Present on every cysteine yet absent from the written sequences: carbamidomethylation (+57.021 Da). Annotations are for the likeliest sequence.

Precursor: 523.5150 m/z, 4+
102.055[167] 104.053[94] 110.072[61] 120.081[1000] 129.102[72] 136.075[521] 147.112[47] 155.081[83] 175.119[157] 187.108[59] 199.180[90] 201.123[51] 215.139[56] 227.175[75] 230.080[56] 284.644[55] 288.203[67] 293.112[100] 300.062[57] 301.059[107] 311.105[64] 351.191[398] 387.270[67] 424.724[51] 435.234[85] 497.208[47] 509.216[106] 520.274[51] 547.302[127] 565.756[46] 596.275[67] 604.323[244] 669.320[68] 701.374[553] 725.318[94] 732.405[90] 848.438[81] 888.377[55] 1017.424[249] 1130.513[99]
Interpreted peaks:
175.12 → y1 +R
288.20 → y2 +L
387.27 → y3 +V
547.30 → y4 +C
604.32 → y5 +G
701.37 → y6 +P
351.19 → y6²⁺
848.44 → y7 +F
424.72 → y7²⁺
497.21 → b5
596.28 → b6 +V
725.32 → b7 +E
888.38 → b8 +Y
1017.42 → b9 +E
509.22 → b9²⁺
1130.51 → b10 +I
565.76 → b10²⁺
155.08 → internal PG
199.18 → internal IL-CO
227.18 → internal IL
293.11 → internal EY
102.06 → imm E
110.07 → imm H
120.08 → imm F
136.08 → imm Y
Top hit: GSSHQVEYEILFPGCVLR - 99%
Modified residues: only the fixed ones
Explained intensity: 82%
Residues whose order the peaks leave open: G1-Q5

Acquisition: Sample species: Homo sapiens. Sample details: material: breast tumour tissue (FFPE) spiked with super-SILAC mix. The digest was prepared with trypsin. Peptide fragmentation: HCD.